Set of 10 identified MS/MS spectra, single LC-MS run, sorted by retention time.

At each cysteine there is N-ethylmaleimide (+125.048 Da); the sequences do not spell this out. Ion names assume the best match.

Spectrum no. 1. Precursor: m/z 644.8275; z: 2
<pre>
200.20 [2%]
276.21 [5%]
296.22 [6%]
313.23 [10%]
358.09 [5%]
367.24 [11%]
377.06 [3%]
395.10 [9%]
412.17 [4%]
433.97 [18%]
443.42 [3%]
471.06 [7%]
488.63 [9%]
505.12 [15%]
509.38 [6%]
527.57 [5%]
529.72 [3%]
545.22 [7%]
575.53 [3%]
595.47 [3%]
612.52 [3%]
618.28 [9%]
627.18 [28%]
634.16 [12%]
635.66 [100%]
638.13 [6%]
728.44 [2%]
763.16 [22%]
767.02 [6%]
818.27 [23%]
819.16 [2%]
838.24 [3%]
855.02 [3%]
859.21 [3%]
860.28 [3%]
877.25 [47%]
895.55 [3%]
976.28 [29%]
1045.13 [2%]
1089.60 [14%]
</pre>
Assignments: 200.20 = b2, 276.21 = y2, 296.22 = b3-NH3, 313.23 = b3, 377.06 = y3, 395.10 = b4-NH3, 412.17 = b4, 433.97 = y4, 488.63 = y9^2, 505.12 = y5, 545.22 = y10^2, 627.18 = a6, 634.16 = y6, 635.66 = precursor-H2O^2, 638.13 = b6-NH3, 763.16 = y7, 838.24 = b8-NH3, 859.21 = y8-H2O, 860.28 = y8-NH3, 877.25 = y8, 976.28 = y9, 1089.60 = y10
Best candidate: QAIVNEEAGTTR [99%]
Matched intensity: 78%
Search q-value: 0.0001

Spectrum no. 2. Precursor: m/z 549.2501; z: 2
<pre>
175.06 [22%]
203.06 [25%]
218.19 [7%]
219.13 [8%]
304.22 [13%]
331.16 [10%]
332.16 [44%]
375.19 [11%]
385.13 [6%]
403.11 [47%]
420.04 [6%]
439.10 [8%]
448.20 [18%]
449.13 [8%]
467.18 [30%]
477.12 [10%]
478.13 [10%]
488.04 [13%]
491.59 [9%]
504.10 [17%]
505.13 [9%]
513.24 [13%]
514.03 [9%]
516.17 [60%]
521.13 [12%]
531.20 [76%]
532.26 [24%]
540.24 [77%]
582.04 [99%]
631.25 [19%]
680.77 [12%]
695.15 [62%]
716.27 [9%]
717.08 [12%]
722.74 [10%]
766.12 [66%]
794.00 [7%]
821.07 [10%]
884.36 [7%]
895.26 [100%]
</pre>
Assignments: 175.06 = y1 or a2, 203.06 = b2, 304.22 = y2 or a3, 332.16 = b3, 385.13 = b4-H2O, 403.11 = b4, 439.10 = y7-H2O^2, 448.20 = y7^2, 467.18 = y3, 516.17 = b5, 540.24 = precursor-H2O^2, 582.04 = y4, 631.25 = b6, 695.15 = y5, 766.12 = y6, 895.26 = y7
Best candidate: AMEAIDYER [99%]
Matched intensity: 69%
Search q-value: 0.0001

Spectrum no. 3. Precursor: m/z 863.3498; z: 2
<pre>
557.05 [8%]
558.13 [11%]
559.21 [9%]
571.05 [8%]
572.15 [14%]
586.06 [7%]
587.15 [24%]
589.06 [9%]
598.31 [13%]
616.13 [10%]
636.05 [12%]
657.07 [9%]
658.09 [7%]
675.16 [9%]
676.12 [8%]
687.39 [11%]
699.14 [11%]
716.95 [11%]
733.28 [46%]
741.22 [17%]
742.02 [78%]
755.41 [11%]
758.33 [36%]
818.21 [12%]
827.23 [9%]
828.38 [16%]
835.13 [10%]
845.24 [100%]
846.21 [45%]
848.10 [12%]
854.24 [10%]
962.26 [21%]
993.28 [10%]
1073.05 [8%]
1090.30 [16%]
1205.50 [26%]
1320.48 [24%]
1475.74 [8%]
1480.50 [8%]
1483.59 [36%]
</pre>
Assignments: 572.15 = y4-NH3, 589.06 = y4, 636.05 = b5, 733.28 = y6, 742.02 = y12^2, 848.10 = y7, 854.24 = precursor-H2O^2, 962.26 = y8, 993.28 = b8, 1090.30 = y9, 1205.50 = y10, 1320.48 = y11, 1480.50 = b12, 1483.59 = y12
Best candidate: IEYDDQNDGSCDVK [99%]
Matched intensity: 43%
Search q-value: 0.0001

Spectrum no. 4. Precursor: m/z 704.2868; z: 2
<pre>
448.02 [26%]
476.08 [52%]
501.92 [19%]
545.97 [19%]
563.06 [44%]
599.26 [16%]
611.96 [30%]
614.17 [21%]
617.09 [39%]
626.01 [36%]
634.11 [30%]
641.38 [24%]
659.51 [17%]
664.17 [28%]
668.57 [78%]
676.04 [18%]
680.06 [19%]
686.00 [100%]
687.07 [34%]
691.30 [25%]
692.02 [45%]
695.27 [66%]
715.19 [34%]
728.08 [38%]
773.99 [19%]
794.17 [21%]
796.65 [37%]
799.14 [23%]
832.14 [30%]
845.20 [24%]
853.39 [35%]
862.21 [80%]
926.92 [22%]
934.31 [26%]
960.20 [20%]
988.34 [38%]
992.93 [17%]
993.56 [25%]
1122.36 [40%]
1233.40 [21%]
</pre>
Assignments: 448.02 = y3, 545.97 = b5, 563.06 = y4, 626.01 = y9^2, 634.11 = y5, 676.04 = y10^2, 695.27 = precursor-H2O^2, 773.99 = b6, 845.20 = b7, 862.21 = y6, 960.20 = b8, 1122.36 = y8, 1233.40 = b10
Best candidate: GVEEMCADSWR [99%]
Matched intensity: 33%
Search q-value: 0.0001

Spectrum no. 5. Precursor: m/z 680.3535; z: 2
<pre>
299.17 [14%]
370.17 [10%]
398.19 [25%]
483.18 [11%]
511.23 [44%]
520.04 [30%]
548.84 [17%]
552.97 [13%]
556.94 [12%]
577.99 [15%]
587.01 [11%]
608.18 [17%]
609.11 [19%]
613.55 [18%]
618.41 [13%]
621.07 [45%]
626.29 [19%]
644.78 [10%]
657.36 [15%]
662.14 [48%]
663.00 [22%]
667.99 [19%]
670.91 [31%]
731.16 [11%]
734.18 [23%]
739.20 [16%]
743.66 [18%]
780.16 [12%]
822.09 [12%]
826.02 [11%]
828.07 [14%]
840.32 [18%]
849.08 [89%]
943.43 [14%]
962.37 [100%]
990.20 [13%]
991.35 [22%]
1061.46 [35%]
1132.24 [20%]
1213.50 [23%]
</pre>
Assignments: 299.17 = b4, 370.17 = a5, 398.19 = b5, 483.18 = a6, 511.23 = b6, 520.04 = y4, 608.18 = b7-H2O, 621.07 = y5, 626.29 = b7, 644.78 = y12^2, 670.91 = precursor-H2O^2, 734.18 = y6, 739.20 = b8, 840.32 = b9, 849.08 = y7, 962.37 = y8, 1061.46 = y9, 1132.24 = y10, 1213.50 = b12
Best candidate: AGVAVLDLTDEEK [99%]
Matched intensity: 62%
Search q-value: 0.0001

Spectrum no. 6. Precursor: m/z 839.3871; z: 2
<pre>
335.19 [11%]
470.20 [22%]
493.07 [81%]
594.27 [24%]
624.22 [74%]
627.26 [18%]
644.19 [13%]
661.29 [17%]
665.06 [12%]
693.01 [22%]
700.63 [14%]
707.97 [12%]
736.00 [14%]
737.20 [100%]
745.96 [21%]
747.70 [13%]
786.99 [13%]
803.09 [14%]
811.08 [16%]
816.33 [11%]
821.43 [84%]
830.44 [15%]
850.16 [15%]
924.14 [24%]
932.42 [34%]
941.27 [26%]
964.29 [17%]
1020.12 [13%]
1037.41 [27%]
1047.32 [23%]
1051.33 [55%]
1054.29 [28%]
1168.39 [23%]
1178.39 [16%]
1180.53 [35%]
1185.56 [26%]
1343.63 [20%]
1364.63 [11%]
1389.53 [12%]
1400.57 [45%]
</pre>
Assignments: 335.19 = b3, 470.20 = a4, 493.07 = y4, 624.22 = y5, 627.26 = b5, 700.63 = y12^2, 737.20 = y6, 811.08 = b7-NH3, 830.44 = precursor-H2O^2, 850.16 = y7, 924.14 = b8-NH3, 941.27 = b8, 964.29 = y8, 1037.41 = b9-NH3, 1051.33 = y9, 1054.29 = b9, 1168.39 = b10-NH3, 1180.53 = y10, 1185.56 = b10, 1343.63 = y11, 1389.53 = b12, 1400.57 = y12
Best candidate: NYGYESNIIMGFNR [99%]
Matched intensity: 66%
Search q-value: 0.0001

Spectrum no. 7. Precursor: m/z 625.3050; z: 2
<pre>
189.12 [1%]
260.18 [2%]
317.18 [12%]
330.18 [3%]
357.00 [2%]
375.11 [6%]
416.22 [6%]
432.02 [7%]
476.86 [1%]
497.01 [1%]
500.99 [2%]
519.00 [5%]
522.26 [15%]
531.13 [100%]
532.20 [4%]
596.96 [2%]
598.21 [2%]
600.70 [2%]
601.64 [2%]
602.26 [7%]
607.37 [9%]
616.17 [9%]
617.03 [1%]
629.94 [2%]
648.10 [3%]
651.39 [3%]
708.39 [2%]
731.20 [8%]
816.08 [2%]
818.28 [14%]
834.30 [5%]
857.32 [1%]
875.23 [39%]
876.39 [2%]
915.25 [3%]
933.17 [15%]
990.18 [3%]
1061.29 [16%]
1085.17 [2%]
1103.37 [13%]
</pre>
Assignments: 317.18 = y3, 375.11 = b3, 416.22 = y4, 432.02 = b4, 519.00 = b5, 522.26 = y9-H2O^2, 531.13 = y9^2, 602.26 = y5, 616.17 = precursor-H2O^2, 648.10 = b6, 731.20 = y6, 818.28 = y7, 834.30 = b7, 875.23 = y8, 876.39 = y8 iso1, 915.25 = b8-H2O, 933.17 = b8, 990.18 = b9, 1061.29 = y9, 1103.37 = b10
Best candidate: GMWGSEWVGLK [99%]
Matched intensity: 87%
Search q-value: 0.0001

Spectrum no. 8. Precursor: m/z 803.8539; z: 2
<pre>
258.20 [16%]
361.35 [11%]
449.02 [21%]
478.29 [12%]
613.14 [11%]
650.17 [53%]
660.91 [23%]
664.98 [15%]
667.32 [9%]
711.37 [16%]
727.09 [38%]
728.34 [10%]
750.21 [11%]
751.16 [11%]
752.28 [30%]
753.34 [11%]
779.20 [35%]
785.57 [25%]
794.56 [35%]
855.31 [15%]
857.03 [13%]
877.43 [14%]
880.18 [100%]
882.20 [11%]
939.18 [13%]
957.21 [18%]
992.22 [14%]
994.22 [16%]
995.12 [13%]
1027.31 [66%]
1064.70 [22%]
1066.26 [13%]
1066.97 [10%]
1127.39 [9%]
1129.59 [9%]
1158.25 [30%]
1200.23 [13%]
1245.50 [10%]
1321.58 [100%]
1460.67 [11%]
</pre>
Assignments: 449.02 = b3, 650.17 = y6, 727.09 = b5, 779.20 = y7, 794.56 = precursor-H2O^2, 880.18 = y8, 939.18 = b7-H2O, 957.21 = b7, 1027.31 = y9, 1158.25 = y10, 1200.23 = b10, 1321.58 = y11
Best candidate: WVYMFTEGDATMR [99%]
Matched intensity: 57%
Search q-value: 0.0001

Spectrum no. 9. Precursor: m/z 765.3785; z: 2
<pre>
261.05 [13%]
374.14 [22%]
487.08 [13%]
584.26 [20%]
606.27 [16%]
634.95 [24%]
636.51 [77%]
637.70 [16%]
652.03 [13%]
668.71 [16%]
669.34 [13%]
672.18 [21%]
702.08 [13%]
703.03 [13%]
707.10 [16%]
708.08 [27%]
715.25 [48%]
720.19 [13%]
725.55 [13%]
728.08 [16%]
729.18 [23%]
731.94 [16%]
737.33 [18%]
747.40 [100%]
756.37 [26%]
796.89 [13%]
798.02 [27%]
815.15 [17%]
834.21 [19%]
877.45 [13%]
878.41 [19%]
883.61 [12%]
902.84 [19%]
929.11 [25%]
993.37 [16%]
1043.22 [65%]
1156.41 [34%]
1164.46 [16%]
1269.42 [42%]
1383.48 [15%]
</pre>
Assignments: 261.05 = b2, 374.14 = b3, 487.08 = b4, 584.26 = b5-NH3, 652.03 = y5-NH3, 669.34 = y5, 715.25 = b6-NH3, 756.37 = precursor-H2O^2, 798.02 = y6, 929.11 = y7, 1043.22 = y8, 1156.41 = y9, 1269.42 = y10, 1383.48 = b11
Best candidate: LFIINMETEEYK [99%]
Matched intensity: 39%
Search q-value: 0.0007

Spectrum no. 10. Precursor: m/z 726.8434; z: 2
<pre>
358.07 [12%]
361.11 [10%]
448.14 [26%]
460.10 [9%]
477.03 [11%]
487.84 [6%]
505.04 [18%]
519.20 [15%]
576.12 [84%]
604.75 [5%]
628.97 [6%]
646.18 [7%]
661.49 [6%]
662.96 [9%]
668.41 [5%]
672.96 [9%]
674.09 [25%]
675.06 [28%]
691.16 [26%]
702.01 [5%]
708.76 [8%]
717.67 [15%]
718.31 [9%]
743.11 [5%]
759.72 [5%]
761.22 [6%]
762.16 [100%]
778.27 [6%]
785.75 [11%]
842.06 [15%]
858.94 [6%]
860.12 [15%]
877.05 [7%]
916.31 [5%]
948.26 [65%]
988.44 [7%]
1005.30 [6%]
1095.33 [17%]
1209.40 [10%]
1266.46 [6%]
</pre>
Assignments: 358.07 = b3, 361.11 = y2, 448.14 = y3, 477.03 = a4, 487.84 = b4-NH3, 505.04 = b4, 519.20 = y4, 576.12 = y5, 662.96 = a5, 672.96 = b5-H2O, 674.09 = b5-NH3, 675.06 = y6, 691.16 = b5, 717.67 = precursor-H2O^2, 761.22 = b6-NH3, 762.16 = y7, 778.27 = b6, 860.12 = b7-NH3, 877.05 = b7, 916.31 = b8-H2O, 948.26 = y8, 988.44 = b9-NH3, 1005.30 = b9, 1095.33 = y9, 1209.40 = y10, 1266.46 = y11
Best candidate: WGNFWSVGASWR [99%]
Matched intensity: 84%
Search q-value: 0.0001

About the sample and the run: Digestion protease: trypsin. The mass spectrometer used was Orbitrap Fusion Lumos, with CID as the fragmentation method. Expect fragment mass errors of up to 0.5 m/z.